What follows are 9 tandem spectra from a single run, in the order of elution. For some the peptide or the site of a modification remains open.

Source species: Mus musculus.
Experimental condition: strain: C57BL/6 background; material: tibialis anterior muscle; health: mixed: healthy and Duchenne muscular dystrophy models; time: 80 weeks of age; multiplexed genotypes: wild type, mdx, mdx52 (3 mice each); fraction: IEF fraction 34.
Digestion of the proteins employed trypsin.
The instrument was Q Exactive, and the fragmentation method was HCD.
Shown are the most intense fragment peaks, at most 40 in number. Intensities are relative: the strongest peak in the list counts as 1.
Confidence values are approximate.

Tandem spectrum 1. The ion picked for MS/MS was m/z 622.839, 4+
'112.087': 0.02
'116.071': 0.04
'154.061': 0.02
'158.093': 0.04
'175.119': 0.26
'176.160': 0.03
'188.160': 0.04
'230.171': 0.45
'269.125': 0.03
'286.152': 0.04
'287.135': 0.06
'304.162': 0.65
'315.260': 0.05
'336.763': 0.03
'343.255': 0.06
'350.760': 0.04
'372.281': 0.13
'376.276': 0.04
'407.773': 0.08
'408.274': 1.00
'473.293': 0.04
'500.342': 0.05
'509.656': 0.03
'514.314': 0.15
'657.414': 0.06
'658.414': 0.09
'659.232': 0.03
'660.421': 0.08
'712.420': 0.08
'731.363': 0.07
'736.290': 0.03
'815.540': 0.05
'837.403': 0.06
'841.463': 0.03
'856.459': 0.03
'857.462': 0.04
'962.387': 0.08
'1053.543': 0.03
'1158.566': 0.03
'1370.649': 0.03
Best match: [TMT6plex]-IK[TMT6plex]DPDAAK[TMT6plex]PEDW[Oxidation]DER (confidence 70%); or anything else (confidence 30%)
Peak annotations: 112.087 = immonium R-17, 158.093 = y1-17, 175.119 = y1, 230.171 = intact tag, 286.152 = y2-18, 287.135 = y2-17, 304.162 = y2, 315.260 = a1, 343.255 = b1, 350.760 = b2(2+), 408.274 = b3(2+), 473.293 = int(K[TMT6plex]D), 500.342 = int(AAK[TMT6plex]), 509.656 = b8(3+), 514.314 = b5(2+), 659.232 = int(PEDW[Oxidation]D), 712.420 = int(PDAAK[TMT6plex]), 731.363 = y10(2+), 736.290 = y5, 815.540 = b3, 837.403 = y12(2+), 962.387 = y7

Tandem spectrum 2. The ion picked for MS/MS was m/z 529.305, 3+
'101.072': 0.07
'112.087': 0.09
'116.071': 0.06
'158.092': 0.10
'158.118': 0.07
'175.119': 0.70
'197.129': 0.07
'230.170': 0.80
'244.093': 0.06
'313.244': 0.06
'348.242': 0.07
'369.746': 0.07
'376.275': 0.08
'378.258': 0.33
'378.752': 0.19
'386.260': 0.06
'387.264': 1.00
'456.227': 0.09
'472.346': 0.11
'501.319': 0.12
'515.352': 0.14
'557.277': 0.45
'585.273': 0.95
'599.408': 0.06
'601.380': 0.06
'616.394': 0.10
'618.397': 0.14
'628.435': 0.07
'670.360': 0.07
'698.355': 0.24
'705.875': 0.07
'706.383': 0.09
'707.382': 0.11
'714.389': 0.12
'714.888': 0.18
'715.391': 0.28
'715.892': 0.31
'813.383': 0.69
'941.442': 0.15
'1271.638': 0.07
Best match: [TMT6plex]-D[Dehydrated]EEIDQLK[TMT6plex]R (confidence 75%); or [TMT6plex]-DE[Dehydrated]EIDQLK[TMT6plex]R (confidence 10%)
Peak annotations (top candidate): 101.072 = immonium Q, 112.087 = immonium R-17, 158.092 = y1-17, 175.119 = y1, 230.170 = intact tag, 244.093 = int(DQ), 378.752 = y4-17(2+), 387.264 = y4(2+), 456.227 = b2, 501.319 = y6(2+), 515.352 = y2-17, 557.277 = a3, 585.273 = b3, 599.408 = int(QLK[TMT6plex]), 628.435 = y3-17, 670.360 = a4, 698.355 = b4, 813.383 = b5, 941.442 = b6

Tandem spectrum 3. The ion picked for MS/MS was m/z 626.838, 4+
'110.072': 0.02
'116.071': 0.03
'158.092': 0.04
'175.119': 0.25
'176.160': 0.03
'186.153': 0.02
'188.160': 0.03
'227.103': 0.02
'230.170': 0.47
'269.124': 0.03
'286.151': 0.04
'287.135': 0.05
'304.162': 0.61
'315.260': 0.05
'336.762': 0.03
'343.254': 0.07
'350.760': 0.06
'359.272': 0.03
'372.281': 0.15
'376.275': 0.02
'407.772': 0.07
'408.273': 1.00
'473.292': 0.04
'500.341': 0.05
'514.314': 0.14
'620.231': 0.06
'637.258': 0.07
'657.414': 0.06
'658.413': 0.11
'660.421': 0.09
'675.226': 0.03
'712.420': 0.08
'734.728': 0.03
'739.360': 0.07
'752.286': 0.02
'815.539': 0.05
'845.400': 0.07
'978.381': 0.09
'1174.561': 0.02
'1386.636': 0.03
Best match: [TMT6plex]-IK[TMT6plex]DPDAAK[TMT6plex]PEDW[Dioxidation]DER (confidence 90%)
Formula: C101[13C]12H177N24[15N]3O36 | Explained intensity: 81% | Protein match: Calreticulin (Calr, P14211) | Position in protein: 208-222 | Organism: Mus musculus
Peak annotations: 158.092 = y1-17, 175.119 = y1, 227.103 = int(PE), 230.170 = intact tag, 286.151 = y2-18, 287.135 = y2-17, 304.162 = y2, 315.260 = a1, 343.254 = b1, 350.760 = b2(2+), 408.273 = b3(2+), 473.292 = int(K[TMT6plex]D), 500.341 = int(AAK[TMT6plex]), 514.314 = b5(2+), 620.231 = y4-17, 637.258 = y4, 675.226 = int(PEDW[Dioxidation]D), 712.420 = int(PDAAK[TMT6plex]), 739.360 = y10(2+), 752.286 = y5, 815.539 = b3, 845.400 = y12(2+), 978.381 = y7

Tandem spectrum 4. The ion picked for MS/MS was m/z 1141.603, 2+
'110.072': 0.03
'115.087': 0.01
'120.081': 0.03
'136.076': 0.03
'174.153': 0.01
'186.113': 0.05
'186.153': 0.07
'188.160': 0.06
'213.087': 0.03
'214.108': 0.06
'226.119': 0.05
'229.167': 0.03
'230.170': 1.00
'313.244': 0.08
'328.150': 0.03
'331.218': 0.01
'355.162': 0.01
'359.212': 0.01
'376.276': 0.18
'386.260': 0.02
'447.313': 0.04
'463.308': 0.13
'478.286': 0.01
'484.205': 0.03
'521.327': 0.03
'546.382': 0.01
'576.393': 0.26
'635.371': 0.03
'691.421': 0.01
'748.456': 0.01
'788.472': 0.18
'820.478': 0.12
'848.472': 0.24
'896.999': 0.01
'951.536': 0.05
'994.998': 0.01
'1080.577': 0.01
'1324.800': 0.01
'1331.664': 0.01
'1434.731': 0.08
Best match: [TMT6plex]-LNYK[Succinyl]PQEEYPDLSK[TMT6plex] (confidence 90%)
Formula: C98[13C]8H162N20[15N]2O33 | Explained intensity: 75% | Protein match: Creatine kinase M-type (Ckm, P07310) | Position in protein: 12-25 | Organism: Mus musculus
Peak annotations: 136.076 = immonium Y, 230.170 = intact tag, 355.162 = int(PQE), 376.276 = y1, 463.308 = y2, 484.205 = int(PQEE), 576.393 = y3, 691.421 = y4, 788.472 = y5, 820.478 = a4, 848.472 = b4, 951.536 = y6, 1080.577 = y7, 1331.664 = b8, 1434.731 = y10

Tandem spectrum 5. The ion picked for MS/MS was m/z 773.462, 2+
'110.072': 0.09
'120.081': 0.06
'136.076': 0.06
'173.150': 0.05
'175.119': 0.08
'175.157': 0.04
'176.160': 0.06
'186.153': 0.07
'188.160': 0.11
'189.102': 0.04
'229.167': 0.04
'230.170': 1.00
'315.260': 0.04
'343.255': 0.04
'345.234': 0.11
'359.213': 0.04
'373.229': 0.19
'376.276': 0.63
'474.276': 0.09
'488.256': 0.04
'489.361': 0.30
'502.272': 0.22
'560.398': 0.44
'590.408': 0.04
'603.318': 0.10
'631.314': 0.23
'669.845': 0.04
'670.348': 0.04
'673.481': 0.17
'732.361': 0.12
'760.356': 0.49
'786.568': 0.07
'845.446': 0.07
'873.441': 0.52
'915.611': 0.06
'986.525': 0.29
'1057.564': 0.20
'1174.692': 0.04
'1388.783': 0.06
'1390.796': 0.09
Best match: [TMT6plex]-E[Methyl]EEELIALK[TMT6plex] (confidence 65%); or [TMT6plex]-EE[Methyl]EELIALK[TMT6plex] (confidence 20%); or [TMT6plex]-EEE[Methyl]ELIALK[TMT6plex] (confidence 5%)
Peak annotations (top candidate): 230.170 = intact tag, 345.234 = a1, 373.229 = b1, 376.276 = y1, 474.276 = a2, 489.361 = y2, 502.272 = b2, 560.398 = y3, 603.318 = a3, 631.314 = b3, 673.481 = y4, 732.361 = a4, 760.356 = b4, 786.568 = y5, 845.446 = a5, 873.441 = b5, 915.611 = y6, 986.525 = b6, 1057.564 = b7

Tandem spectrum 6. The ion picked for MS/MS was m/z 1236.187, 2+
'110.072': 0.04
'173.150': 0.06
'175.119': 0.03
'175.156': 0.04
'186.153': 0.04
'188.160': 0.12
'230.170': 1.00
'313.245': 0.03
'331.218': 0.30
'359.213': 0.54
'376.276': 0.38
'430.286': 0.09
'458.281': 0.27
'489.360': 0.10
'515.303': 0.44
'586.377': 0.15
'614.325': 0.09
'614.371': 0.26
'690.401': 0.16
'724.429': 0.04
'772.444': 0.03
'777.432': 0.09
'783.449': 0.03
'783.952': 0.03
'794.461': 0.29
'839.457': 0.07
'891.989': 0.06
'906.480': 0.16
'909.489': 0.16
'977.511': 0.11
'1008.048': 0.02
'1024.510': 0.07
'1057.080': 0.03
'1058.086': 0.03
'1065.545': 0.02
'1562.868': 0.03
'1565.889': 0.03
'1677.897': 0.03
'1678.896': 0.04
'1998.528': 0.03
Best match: [TMT6plex]-EVGVYEALK[TMT6plex]DDSW[Dioxidation]LK[TMT6plex] (confidence 90%)
Formula: C104[13C]12H182N21[15N]3O34 | Explained intensity: 88% | Protein match: Malate dehydrogenase, cytoplasmic (Mdh1, P14152) | Position in protein: 206-220 | Organism: Mus musculus
Peak annotations: 230.170 = intact tag, 331.218 = a1, 359.213 = b1, 376.276 = y1, 430.286 = a2, 458.281 = b2, 489.360 = y2, 515.303 = b3, 586.377 = a4, 614.371 = b4, 690.401 = y3-17, 724.429 = b9(2+), 777.432 = b5, 783.449 = y9(2+), 783.952 = y9(2+)+i, 794.461 = y4, 839.457 = b11(2+), 906.480 = b6, 909.489 = y5, 977.511 = b7, 1024.510 = y6, 1057.080 = y14(2+), 1562.868 = b10, 1565.889 = y9, 1677.897 = b11, 1678.896 = b11+i

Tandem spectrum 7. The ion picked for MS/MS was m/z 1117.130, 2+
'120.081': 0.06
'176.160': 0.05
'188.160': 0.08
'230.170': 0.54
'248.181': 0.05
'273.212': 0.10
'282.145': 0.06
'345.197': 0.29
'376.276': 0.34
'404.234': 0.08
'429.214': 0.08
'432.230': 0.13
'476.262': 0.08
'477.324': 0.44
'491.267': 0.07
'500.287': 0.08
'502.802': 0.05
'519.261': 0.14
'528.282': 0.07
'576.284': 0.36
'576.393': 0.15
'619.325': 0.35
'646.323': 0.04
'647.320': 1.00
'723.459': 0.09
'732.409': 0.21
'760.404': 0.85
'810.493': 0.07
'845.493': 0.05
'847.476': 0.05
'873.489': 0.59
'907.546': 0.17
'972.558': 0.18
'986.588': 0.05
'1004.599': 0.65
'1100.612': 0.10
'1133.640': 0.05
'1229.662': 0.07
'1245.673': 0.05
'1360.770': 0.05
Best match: [TMT6plex]-DSSGALIVQEPPSFVTK[TMT6plex] (confidence 99%)
Formula: C95[13C]8H167N21[15N]2O31 | Explained intensity: 92% | Protein match: Titin (Ttn, A2ASS6) | Position in protein: 5083-5099 | Organism: Mus musculus
Peak annotations: 120.081 = immonium F, 230.170 = intact tag, 282.145 = int(PPS), 345.197 = b1, 376.276 = y1, 404.234 = a2, 429.214 = int(PPSF), 432.230 = b2, 477.324 = y2, 491.267 = a3, 519.261 = b3, 528.282 = int(PPSFV), 576.284 = b4, 576.393 = y3, 619.325 = a5, 647.320 = b5, 723.459 = y4, 732.409 = a6, 760.404 = b6, 810.493 = y5, 845.493 = a7, 873.489 = b7, 907.546 = y6, 972.558 = b8, 986.588 = y7-18, 1004.599 = y7, 1100.612 = b9, 1133.640 = y8, 1229.662 = b10, 1360.770 = y10

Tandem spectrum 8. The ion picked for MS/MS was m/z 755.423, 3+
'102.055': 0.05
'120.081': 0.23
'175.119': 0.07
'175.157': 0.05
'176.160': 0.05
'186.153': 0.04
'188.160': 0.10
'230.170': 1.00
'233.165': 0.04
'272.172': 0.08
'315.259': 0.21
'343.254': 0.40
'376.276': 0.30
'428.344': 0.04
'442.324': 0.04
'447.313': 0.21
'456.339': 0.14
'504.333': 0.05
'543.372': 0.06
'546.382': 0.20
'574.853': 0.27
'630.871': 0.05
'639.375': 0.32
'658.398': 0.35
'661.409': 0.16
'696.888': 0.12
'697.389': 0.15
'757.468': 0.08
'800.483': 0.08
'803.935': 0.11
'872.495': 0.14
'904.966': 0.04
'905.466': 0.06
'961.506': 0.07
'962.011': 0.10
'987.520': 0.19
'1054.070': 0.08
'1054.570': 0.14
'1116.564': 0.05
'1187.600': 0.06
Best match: [TMT6plex]-LLSDVDDEAFIRDVAK[TMT6plex] (confidence 75%); or anything else (confidence 25%)
Peak annotations: 102.055 = immonium E, 120.081 = immonium F, 230.170 = intact tag, 315.259 = a1, 343.254 = b1, 376.276 = y1, 428.344 = a2, 447.313 = y2, 456.339 = b2, 543.372 = b3, 546.382 = y3, 574.853 = y8(2+), 639.375 = y9(2+), 658.398 = b4, 661.409 = y4, 696.888 = y10(2+), 697.389 = y10(2+)+i, 757.468 = b5, 800.483 = y5-17, 803.935 = y12(2+), 872.495 = b6, 904.966 = y14(2+), 905.466 = y14(2+)+i, 961.506 = y15(2+), 962.011 = y15(2+)+i, 987.520 = b7, 1116.564 = b8, 1187.600 = b9

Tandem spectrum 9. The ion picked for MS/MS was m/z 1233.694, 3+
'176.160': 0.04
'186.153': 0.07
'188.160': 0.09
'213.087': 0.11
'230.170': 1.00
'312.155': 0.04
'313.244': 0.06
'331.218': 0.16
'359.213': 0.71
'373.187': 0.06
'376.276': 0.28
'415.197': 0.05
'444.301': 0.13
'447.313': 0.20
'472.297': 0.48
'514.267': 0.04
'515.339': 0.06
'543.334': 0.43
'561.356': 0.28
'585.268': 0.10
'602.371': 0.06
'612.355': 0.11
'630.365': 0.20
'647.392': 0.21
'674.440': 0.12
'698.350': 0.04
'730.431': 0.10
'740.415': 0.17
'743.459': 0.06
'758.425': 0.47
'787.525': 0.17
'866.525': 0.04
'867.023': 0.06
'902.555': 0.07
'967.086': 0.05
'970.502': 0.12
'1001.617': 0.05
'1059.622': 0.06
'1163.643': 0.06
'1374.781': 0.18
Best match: [TMT6plex]-ELASQPDVD[Dehydrated]GFLVGGASLK[TMT6plex]PEFVDIINAK[TMT6plex] (confidence 60%); or [TMT6plex]-ELASQPDVDGFLVGGAS[Dehydrated]LK[TMT6plex]PEFVDIINAK[TMT6plex] (confidence 15%); or anything else (confidence 25%)
Peak annotations (top candidate): 213.087 = int(PD), 230.170 = intact tag, 312.155 = int(PDV), 331.218 = a1, 359.213 = b1, 376.276 = y1, 415.197 = int(D[Dehydrated]GFL), 444.301 = a2, 447.313 = y2, 472.297 = b2, 515.339 = a3, 543.334 = b3, 561.356 = y3, 602.371 = a4, 612.355 = b4-18, 630.365 = b4, 674.440 = y4, 730.431 = a5, 740.415 = b5-18, 758.425 = b5, 787.525 = y5, 866.525 = y11(2+), 867.023 = y11(2+)+i, 902.555 = y6, 970.502 = b7, 1001.617 = y7, 1374.781 = y10